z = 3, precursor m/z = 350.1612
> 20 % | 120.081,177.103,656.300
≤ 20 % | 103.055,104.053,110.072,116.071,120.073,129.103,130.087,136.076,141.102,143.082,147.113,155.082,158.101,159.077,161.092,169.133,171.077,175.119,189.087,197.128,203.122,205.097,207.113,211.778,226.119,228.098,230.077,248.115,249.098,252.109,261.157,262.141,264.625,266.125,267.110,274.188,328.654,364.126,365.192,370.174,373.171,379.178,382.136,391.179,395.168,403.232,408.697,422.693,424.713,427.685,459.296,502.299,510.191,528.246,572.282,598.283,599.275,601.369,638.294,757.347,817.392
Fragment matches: 147.113 -> y1; 262.141 -> y2; 391.179 -> y3; 528.246 -> y4; 264.625 -> y4 2+; 599.275 -> y5; 656.300 -> y6; 328.654 -> y6 2+; 757.347 -> y7; 379.178 -> y7 2+; 422.693 -> y8 2+; 205.097 -> b2; 129.103 -> y1-H2O; 130.087 -> y1-NH3; 373.171 -> y3-H2O; 638.294 -> y6-H2O; 370.174 -> y7-H2O 2+; 177.103 -> a2; 159.077 -> int TG; 161.092 -> int ST-CO; 171.077 -> int ST-H2O; 189.087 -> int ST; 249.098 -> int HE-H2O; 266.125 -> int GAH; 267.110 -> int HE; 364.126 -> int HED-H2O; 382.136 -> int HED; 395.168 -> int GAHE; 110.072 -> H immonium; 120.081 -> F immonium
Rank 1: GFSTGAHEDK, 99%
Elemental formula: C44H65N13O17
Monoisotopic mass: 1047.4621 Da
Precursor mass error: -0.3 ppm
Bonds covered: 8 of 9
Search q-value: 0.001
Protein's organism: Clostridioides difficile
Cleavage: one end was not made by the enzyme

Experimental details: The sample originates from Clostridioides difficile 630. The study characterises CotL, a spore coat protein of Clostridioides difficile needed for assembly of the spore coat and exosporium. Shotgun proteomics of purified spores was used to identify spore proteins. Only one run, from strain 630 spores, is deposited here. Recorded for this sample: strain: 630; material: spores; extract: total spore proteins, urea 8 M. The peptides come from proteins digested with trypsin. For these measurements the instrument was Q Exactive HF and fragmentation was done by HCD.